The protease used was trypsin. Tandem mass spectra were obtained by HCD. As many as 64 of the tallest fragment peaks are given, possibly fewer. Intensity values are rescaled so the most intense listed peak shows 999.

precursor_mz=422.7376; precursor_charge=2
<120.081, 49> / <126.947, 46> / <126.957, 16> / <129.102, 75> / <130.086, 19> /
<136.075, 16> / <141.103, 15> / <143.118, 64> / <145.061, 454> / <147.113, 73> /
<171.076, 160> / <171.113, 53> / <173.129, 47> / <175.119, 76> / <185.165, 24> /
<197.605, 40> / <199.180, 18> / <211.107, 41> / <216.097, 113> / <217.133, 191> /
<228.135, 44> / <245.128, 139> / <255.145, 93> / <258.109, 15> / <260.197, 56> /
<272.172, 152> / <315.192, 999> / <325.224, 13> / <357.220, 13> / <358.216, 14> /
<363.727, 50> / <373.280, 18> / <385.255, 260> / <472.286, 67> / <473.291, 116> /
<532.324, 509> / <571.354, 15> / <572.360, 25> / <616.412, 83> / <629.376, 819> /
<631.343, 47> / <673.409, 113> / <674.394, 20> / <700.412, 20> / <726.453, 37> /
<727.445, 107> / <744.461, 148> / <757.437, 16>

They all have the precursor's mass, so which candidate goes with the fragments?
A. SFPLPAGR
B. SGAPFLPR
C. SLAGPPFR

B, peptide SGAPFLPR.

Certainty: secure
Marked peaks:
  120.081 F immonium
  145.061 b2
  175.119 y1
  216.097 b3
  217.133 PF-CO internal
  245.128 PF internal
  255.145 y2-NH3
  272.172 y2
  315.192 y5++
  385.255 y3
  532.324 y4
  629.376 y5
  700.412 y6
  757.437 y7